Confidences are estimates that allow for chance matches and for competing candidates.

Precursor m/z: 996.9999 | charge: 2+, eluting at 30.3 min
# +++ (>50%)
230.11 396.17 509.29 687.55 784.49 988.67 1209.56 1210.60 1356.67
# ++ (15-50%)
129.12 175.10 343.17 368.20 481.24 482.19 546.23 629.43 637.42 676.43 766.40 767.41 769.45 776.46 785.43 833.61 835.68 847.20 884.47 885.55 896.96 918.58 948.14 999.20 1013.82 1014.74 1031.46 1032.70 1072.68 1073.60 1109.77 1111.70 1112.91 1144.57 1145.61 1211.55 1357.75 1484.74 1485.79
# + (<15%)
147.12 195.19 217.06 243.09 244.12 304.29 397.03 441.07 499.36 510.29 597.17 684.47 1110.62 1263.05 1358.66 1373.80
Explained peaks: 175.10 is y1, 304.29 is y2, 368.20 is a4, 396.17 is b4, 397.03 is b4 iso1, 481.24 is a5, 509.29 is b5, 510.29 is b5 iso1, 637.42 is b6, 766.40 is b7-18, 769.45 is y6, 784.49 is b7, 785.43 is b7 iso1, 884.47 is y7, 885.55 is y7 iso1, 896.96 is y15^2, 1209.56 is y10, 1210.60 is y10 iso1, 1356.67 is y11, 1357.75 is y11 iso1, 1484.74 is y12, 1485.79 is y12 iso1
Match: SNGHIKFPLDDLTNHER
Confidence: confident, 99%
Mods: none
Formula: C86H133N27O28
Monoisotopic mass: 1991.9813 Da
Error: +2.0 ppm
Share of listed intensity explained: 46%
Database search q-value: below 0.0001
From protein: Rho GTPase-activating protein 11A (Arhgap11a, Q80Y19)
Position in protein: 918-934
Species: Mus musculus
Observed mass: 1991.985 Da
Order not shown by the fragments: S1-N2, G3-H4, P8-D10, L12-H15

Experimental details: Source organism: Mus musculus. Sample details: strain: TX1072 female embryonic stem cell line or derived clone; material: embryonic stem cell nuclear extract; extract: anti-FLAG immunoprecipitation, on-bead digest. Enzyme: trypsin. Instrument: Orbitrap Fusion (fragmentation by HCD). Expect fragment mass errors of up to 0.5 m/z.